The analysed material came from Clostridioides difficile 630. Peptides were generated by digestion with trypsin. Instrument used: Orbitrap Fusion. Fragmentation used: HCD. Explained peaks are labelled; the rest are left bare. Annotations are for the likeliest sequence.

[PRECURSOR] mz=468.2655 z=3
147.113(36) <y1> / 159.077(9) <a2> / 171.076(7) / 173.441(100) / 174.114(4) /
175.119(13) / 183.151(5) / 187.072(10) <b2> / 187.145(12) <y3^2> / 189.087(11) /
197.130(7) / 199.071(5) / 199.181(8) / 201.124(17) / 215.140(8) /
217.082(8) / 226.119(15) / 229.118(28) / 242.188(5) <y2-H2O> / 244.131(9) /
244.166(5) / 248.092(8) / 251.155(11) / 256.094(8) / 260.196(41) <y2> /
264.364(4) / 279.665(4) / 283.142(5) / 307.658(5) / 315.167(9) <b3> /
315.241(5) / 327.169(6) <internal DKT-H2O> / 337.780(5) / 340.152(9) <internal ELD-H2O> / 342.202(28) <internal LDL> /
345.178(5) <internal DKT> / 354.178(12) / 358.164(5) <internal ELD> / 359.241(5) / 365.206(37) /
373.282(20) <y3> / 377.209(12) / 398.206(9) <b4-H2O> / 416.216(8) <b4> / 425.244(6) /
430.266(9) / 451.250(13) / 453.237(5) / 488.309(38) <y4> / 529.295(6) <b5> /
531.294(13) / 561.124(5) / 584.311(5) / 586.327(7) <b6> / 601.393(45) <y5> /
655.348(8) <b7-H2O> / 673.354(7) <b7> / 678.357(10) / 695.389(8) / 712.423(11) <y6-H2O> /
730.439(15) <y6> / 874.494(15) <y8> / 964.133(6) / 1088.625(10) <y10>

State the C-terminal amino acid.
Residue: lysine (K).

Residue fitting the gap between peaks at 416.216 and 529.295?
The observed gap, 113.079, agrees with the residue mass of leucine or isoleucine (L/I), 113.084.

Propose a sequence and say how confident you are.
ADKTLGSELDLLK
Certainty: 0.99

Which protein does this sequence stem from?
Ribosome-binding ATPase YchF (ychF, Q182Z7), residues 151 to 163.

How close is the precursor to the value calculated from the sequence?
Taking 468.2644 as the calculated m/z, the error equals +2.2 ppm.

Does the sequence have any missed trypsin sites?
It contains 1, located after K3.